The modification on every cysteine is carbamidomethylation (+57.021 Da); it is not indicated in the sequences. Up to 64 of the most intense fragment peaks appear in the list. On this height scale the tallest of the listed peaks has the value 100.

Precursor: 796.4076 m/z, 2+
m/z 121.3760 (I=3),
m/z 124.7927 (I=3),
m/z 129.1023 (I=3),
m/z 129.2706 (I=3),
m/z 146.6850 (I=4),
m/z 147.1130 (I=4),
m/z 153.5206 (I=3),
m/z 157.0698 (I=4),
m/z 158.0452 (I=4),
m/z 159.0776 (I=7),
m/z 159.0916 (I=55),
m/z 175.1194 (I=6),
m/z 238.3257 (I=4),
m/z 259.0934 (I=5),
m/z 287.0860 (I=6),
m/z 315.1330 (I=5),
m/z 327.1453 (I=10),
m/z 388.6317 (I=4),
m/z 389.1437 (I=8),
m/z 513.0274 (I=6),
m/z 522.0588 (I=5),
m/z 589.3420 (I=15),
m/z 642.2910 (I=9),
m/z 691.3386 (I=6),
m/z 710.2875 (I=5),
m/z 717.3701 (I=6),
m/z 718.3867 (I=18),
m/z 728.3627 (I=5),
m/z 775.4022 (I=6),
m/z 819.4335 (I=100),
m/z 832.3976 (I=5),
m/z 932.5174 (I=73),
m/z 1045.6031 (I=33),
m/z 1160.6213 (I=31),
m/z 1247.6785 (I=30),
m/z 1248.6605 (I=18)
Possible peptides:
1. GTWSDLITEATNRK: 0.99
Mods: none
Chemical formula: C68H110N20O24
Calculated mass: 1590.8002 Da
Intensity explained: 73%
Backbone bonds with an ion: 8 of 13
Taxon: Trichoplusia ni
Neutral mass: 1590.801 Da
Residues whose order the peaks leave open: G1-T2, W3-S4, A10-R13
Fragment assignments:
  147.1130 y1 +K
  589.3420 y5
  718.3867 y6 +E
  819.4335 y7 +T
  932.5174 y8 +I
  1045.6031 y9 +L
  1160.6213 y10 +D
  717.3701 y12^2 +WS
  159.0776 b2 +GT
  129.1023 y1-H2O
  327.1453 b3-H2O
  642.2910 b6-H2O
  389.1437 int WSD
  159.0916 imm W

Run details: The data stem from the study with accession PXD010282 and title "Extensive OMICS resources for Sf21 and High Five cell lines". Organisms in this study: Spodoptera frugiperda and Trichoplusia ni. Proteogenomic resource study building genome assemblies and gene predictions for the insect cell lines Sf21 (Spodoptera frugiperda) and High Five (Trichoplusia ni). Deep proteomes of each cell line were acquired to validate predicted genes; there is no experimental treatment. Sample details: strain: High Five; material: cells; extract: tryptic peptides, high pH reversed-phase prefractionated; method: MaxQuant Andromeda peak list, HCD FTMS. The digest was prepared with trypsin. Fragment peaks have been charge-reduced to 1+ wherever their charge could be determined.